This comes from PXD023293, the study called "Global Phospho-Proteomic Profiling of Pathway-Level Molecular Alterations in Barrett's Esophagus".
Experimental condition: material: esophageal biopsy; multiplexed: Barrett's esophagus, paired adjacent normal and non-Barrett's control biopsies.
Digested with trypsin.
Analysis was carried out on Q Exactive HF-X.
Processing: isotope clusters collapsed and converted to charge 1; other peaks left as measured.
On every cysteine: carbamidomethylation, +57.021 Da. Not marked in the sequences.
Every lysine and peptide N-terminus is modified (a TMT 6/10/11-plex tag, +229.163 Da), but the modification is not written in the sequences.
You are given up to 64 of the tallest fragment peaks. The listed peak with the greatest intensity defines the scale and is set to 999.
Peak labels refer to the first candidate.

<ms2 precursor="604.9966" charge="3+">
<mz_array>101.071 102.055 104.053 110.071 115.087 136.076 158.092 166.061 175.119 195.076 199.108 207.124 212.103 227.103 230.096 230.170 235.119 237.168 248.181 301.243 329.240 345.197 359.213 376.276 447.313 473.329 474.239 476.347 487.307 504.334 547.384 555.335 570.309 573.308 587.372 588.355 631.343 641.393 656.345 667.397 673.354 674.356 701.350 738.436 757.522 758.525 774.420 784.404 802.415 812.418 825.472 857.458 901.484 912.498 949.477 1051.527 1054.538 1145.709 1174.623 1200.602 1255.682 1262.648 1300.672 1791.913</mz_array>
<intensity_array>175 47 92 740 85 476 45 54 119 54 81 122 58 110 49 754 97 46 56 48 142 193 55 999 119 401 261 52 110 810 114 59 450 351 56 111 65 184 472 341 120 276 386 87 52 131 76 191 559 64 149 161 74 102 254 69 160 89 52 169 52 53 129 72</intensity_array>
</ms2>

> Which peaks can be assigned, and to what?
376.28 y1; 504.33 y2; 667.40 y3; 738.44 y4; 825.47 y5; 912.50 y6; 359.21 b1; 474.24 b2; 573.31 b3; 674.36 b4; 802.42 b5; 901.48 b6; 487.31 y2-17; 656.35 b4-18; 784.40 b5-18; 774.42 a5; 101.07 immonium Q; 102.06 immonium E; 136.08 immonium Y; 230.17 tag ion

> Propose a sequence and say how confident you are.
EDVTQVSSAYQK
Estimated confidence: confident
Also possible: none

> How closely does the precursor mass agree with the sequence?
Since the calculated m/z is 604.9963, the error works out to +0.5 ppm.

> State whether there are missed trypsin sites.
None.

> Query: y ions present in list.
y1, y2, y3, y4, y5 and y6.

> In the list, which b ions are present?
b1, b2, b3, b4, b5 and b6.